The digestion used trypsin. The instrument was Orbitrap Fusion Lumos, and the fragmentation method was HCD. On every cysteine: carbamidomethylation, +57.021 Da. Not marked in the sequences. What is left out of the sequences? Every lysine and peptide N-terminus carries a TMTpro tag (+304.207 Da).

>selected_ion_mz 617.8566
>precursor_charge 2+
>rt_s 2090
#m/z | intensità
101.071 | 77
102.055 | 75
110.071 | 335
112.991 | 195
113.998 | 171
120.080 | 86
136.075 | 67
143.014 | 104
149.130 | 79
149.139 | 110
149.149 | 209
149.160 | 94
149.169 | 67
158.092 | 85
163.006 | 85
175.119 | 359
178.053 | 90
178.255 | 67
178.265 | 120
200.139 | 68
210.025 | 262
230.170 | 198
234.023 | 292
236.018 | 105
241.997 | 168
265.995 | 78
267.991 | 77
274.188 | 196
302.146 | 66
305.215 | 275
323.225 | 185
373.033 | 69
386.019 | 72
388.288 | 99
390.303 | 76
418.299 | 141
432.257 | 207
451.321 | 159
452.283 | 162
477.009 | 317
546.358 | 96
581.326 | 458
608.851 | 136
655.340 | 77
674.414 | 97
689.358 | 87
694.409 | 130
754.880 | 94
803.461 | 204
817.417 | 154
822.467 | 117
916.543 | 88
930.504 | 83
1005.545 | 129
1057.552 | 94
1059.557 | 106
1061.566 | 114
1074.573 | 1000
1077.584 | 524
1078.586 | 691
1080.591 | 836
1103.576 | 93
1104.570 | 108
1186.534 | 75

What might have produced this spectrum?
#1 LQQELSGR - 99%

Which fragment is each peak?
175.119 y1 +R
432.257 y4 +LSG
689.358 y6 +QE
817.417 y7 +Q
418.299 b1 +L
546.358 b2 +Q
674.414 b3 +Q
803.461 b4 +E
916.543 b5 +L
158.092 y1-NH3
302.146 y3-NH3
390.303 a1
608.851 p-H2O(2+)
101.071 imm Q
102.055 imm E
305.215 tag ion

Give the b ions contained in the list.
b1, b2, b3, b4 and b5.

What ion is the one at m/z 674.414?
m/z 674.414 = b3; the first 3 residues (LQQ), charge 1+.

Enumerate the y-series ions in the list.
y1, y4, y6 and y7.